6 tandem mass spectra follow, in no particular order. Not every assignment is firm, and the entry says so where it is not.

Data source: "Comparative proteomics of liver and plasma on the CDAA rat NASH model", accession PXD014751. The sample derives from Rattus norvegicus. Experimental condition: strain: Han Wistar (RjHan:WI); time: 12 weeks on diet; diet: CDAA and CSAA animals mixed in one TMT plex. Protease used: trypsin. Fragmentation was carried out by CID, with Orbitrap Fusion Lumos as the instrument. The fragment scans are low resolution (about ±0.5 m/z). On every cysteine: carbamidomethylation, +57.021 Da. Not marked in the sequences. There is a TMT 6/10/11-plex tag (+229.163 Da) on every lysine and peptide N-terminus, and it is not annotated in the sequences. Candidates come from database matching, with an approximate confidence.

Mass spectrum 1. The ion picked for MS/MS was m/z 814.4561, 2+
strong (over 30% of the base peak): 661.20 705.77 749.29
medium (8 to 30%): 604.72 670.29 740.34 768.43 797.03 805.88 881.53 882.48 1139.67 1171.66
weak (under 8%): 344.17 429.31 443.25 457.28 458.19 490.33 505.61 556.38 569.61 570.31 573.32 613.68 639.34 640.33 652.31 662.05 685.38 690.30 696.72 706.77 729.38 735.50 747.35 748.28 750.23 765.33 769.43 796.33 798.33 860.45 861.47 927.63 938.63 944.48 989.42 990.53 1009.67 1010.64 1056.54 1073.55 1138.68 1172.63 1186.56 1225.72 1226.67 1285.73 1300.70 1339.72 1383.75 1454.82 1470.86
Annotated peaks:
443.25: b2
490.33: y5
639.34: b4
729.38: y8-H2O
740.34: a5
747.35: y8
768.43: b5
860.45: y9
881.53: b6
938.63: b7
989.42: y10
1009.67: b8
1138.68: b9
1225.72: b10
Putative peptide: VNPVEIGAESLASL
Probability: 90%

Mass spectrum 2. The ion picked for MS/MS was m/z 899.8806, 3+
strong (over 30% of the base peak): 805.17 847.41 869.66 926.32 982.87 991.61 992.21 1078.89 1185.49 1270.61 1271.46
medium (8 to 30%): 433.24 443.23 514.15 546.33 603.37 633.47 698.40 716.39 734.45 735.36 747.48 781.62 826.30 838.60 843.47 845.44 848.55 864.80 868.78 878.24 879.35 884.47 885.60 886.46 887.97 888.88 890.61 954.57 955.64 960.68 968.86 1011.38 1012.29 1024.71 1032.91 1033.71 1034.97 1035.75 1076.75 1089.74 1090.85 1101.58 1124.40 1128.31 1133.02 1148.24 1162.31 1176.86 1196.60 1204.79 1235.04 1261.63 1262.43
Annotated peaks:
433.24: y2
443.23: b2
546.33: y3
633.47: y4
698.40: b5-H2O
716.39: b5
734.45: y5
735.36: y5 isotope
747.48: b10++
781.62: y10++
805.17: b11++
847.41: y6
848.55: y6 isotope
869.66: b12++
926.32: b13++
960.68: y7
982.87: b14++
991.61: y14++
1034.97: y15++
1076.75: b16++
1078.89: y16++
1089.74: y8
1090.85: y8 isotope
1128.31: y17++
1185.49: y18++
1204.79: y9
Putative peptide: VNVSSPPLLKDELLTSLGK
Probability: 99%

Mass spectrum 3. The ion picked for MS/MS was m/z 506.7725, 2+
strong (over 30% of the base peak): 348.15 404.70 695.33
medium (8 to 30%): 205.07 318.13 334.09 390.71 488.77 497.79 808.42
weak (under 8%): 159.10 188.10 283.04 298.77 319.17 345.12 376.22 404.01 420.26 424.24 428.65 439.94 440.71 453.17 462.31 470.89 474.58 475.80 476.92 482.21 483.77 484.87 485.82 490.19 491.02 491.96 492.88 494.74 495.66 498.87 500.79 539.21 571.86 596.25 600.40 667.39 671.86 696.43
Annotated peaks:
188.10: y1-NH3
205.07: y1
298.77: b4++
318.13: y2
348.15: b5++
404.70: b6++
482.21: b2
497.79: parent-H2O++
596.25: b4
695.33: b5
696.43: b5 isotope
808.42: b6
Putative peptide: DHGGVLW
Probability: 99%

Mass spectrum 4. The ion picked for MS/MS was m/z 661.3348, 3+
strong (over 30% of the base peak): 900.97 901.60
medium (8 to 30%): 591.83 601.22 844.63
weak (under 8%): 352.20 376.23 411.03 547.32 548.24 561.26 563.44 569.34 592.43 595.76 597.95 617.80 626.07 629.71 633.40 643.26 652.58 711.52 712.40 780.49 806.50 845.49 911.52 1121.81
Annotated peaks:
561.26: y4
711.52: b10++
844.63: b12++
900.97: b13++
Putative peptide: FGIICMEDLIHEIY
Probability: 80%
Alternatives: other (prob. 20%)

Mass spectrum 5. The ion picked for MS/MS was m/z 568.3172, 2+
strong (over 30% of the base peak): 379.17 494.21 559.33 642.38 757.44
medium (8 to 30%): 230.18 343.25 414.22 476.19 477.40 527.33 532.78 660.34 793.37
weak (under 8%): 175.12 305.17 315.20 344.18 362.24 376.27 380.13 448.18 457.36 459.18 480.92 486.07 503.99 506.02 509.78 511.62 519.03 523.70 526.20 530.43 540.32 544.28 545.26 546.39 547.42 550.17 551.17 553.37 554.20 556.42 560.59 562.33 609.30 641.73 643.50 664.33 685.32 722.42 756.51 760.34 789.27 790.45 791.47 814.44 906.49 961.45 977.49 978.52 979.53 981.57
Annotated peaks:
175.12: y1
315.20: a1
343.25: b1
379.17: y3
380.13: y3 isotope
414.22: b2
476.19: y4-H2O
494.21: y4
527.33: b3
559.33: parent-H2O++
609.30: y5
642.38: b4
643.50: b4 isotope
722.42: y6
757.44: b5
793.37: y7
814.44: b6
961.45: b7
Putative peptide: IAIDN(deam)GFR
Probability: 99%

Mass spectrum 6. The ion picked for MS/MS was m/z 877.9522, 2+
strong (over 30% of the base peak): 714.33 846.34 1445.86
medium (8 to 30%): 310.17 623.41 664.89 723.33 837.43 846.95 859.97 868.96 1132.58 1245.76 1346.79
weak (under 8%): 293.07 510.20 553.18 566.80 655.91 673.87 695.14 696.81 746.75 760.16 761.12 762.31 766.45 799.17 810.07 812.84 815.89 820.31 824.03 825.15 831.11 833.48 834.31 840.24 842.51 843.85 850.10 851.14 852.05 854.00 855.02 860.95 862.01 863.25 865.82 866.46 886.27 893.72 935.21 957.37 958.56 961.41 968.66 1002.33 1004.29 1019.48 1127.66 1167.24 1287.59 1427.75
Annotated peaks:
310.17: y2
510.20: y4
623.41: y5
868.96: parent-H2O++
1019.48: b8
1132.58: b9
1245.76: b10
1346.79: b11
1427.75: b12-H2O
1445.86: b12
Putative peptide: TTGSAENEILTVQY
Probability: 90%